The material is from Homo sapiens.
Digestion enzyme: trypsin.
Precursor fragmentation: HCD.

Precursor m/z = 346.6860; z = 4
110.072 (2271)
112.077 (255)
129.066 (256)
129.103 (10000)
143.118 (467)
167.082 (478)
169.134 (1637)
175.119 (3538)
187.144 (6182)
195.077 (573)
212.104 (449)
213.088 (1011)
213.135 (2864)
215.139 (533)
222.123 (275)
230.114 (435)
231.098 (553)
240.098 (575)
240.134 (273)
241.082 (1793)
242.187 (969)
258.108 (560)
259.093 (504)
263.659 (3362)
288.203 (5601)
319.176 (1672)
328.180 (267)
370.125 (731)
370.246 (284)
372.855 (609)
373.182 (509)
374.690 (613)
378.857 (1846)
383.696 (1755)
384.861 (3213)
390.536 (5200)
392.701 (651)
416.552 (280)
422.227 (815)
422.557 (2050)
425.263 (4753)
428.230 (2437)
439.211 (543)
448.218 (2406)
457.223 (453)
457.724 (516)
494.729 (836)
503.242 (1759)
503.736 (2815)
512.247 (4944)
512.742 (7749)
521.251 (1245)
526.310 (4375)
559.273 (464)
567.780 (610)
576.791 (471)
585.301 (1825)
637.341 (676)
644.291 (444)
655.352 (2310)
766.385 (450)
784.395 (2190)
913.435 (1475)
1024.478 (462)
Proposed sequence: TLKQEEETHIR (99%)
Chemical formula: C58H98N18O21 | Theoretical neutral mass: 1382.7154 Da | Mass error: -0.4 ppm | Matched intensity: 71% | Bonds covered: 10 of 10 | Source protein: Platelet-activating factor acetylhydrolase (PLA2G7, Q13093) | Position in protein: 208-218 | Organism: Homo sapiens | Observed mass: 1382.715 Da | Residues whose order the peaks leave open: none
Ion assignments:
110.072: imm H
175.119: y1
187.144: a2
213.088: int ET-18
213.135: y3^2+
215.139: b2
230.114: int QE-28
231.098: int ET
240.098: int QE-18
241.082: int EE-18
242.187: int LK
258.108: int QE
259.093: int EE
263.659: y4^2+
288.203: y2
319.176: y5-18^2+
328.180: y5^2+
370.246: int LKQ
383.696: y6-18^2+
390.536: y9^3+
392.701: y6^2+
425.263: y3
428.230: y10^3+
448.218: y7-18^2+
457.223: y7^2+
457.724: y7^2+ iso1
512.247: y8-18^2+
512.742: y8-17^2+
521.251: y8^2+
526.310: y4
576.791: y9-17^2+
585.301: y9^2+
637.341: y5-18
655.352: y5
766.385: y6-18
784.395: y6
913.435: y7
1024.478: y8-17